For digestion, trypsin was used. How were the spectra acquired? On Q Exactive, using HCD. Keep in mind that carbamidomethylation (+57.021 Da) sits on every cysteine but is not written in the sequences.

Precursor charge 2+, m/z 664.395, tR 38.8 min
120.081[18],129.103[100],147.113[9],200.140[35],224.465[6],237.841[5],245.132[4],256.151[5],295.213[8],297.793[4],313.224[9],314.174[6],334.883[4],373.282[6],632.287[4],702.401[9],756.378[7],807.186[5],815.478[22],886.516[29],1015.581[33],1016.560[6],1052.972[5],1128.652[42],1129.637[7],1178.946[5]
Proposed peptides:
1) AKLEALVDDLIK | 0.99
Formula: C60H106N14O19
Theoretical neutral mass: 1326.7759 Da
Share of listed intensity explained: 78%
Bond coverage: 7 of 11
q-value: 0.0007
Observed mass: 1326.775 Da
Ion assignments:
120.081[18] [?],129.103[100] [y1-18],147.113[9] [y1],200.140[35] [b2],224.465[6] [?],237.841[5] [?],245.132[4] [?],256.151[5] [?],295.213[8] [b3-18],297.793[4] [?],313.224[9] [b3],314.174[6] [internal-LEA],334.883[4] [?],373.282[6] [y3],632.287[4] [?],702.401[9] [y6],756.378[7] [?],807.186[5] [?],815.478[22] [y7],886.516[29] [y8],1015.581[33] [y9],1016.560[6] [?],1052.972[5] [?],1128.652[42] [y10],1129.637[7] [?],1178.946[5] [?]